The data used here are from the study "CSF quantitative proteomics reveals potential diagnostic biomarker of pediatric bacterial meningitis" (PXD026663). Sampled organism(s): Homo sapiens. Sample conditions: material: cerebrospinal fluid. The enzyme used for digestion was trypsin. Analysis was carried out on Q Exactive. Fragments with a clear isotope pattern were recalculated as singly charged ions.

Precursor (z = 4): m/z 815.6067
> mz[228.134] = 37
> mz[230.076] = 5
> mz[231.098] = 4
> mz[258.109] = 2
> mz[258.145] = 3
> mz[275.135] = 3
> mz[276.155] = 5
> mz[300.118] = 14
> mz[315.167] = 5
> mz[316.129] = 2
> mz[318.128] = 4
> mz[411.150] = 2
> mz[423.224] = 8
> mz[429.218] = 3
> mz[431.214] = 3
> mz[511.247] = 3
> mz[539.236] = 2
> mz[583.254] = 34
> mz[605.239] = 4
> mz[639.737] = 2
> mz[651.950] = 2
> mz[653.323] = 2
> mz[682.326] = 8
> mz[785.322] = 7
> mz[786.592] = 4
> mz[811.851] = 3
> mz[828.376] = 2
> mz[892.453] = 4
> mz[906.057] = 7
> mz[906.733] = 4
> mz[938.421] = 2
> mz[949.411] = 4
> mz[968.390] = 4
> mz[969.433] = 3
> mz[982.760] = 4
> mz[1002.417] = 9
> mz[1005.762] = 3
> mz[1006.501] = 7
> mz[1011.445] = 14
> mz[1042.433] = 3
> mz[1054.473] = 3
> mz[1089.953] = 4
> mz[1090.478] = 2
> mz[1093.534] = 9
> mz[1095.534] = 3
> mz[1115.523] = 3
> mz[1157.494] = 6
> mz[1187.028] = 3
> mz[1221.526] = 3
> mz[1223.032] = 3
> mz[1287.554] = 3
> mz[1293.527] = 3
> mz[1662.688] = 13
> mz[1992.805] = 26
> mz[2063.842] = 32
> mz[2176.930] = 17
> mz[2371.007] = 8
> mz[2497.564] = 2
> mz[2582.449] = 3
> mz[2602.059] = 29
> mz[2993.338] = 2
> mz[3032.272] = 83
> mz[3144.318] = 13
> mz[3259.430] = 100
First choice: VQSTELC[Carbamidomethyl]AGHLAGGTDSC[Carbamidomethyl]QGDSGGPLVC[Carbamidomethyl]FEK with a sodium ion in place of a proton (+21.982 Da) (unlocalised)
Estimated confidence: 90%
Source protein: Plasminogen (PLG, P00747); Location: 739-769; Neutral mass: 3258.398 Da
Peaks accounted for: 276.155 is y2, 423.224 is y3, 583.254 is y4, 682.326 is y5, 892.453 is y7, 1006.501 is y9, 1093.534 is y10, 1287.554 is y12, 1662.688 is y15, 968.390 is y18++, 1992.805 is y19, 2063.842 is y20, 2176.930 is y21, 1157.494 is y22++, 2371.007 is y23, 1221.526 is y24++, 2602.059 is y25, 3032.272 is y29, 228.134 is b2, 315.167 is b3, 258.145 is y2-H2O, 231.098 is TE internal, 300.118 is STE-H2O internal, 318.128 is STE internal, 431.214 is STEL internal